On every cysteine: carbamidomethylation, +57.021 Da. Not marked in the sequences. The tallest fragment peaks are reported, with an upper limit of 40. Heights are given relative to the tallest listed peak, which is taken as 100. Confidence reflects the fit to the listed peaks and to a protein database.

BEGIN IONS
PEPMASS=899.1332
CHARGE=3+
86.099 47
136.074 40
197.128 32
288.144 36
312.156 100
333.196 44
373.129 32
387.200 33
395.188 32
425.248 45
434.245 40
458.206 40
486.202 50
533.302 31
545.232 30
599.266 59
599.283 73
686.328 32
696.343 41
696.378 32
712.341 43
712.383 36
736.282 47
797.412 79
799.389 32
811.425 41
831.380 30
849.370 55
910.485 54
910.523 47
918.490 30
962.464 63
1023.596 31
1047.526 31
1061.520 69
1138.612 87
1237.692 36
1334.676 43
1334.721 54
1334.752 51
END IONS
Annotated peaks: 136.074: imm Y | 312.156: internal PVD | 333.196: y2 | 387.200: internal VTW | 434.245: y3 | 486.202: internal PDCI | 533.302: y4 | 599.283: internal PDCII | 696.378: y5 | 797.412: y6 | 831.380: b7-H2O | 849.370: b7 | 962.464: b8 | 1023.596: y8 | 1061.520: b9 | 1138.612: y9 | 1237.692: y10 | 1334.721: y11
Top candidate: YSPDCIIIVVSNPVDILTYVTWK
Estimated confidence: very high
Chemical formula: C126H195N27O36S; Calculated monoisotopic mass: 2694.3979 Da; Explained intensity: 52%; Cleavages seen: 12 of 22; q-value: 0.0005; Source protein: L-lactate dehydrogenase B chain (LDHB, P07195); Taxon: Homo sapiens; Precursor neutral mass: 2694.378 Da

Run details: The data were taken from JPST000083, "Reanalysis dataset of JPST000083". The sample originates from Homo sapiens. Recorded for this sample: strain: 414C2 induced pluripotent stem cell line; material: cells. Proteolysis was carried out with trypsin. Spectra from TripleTOF 5600.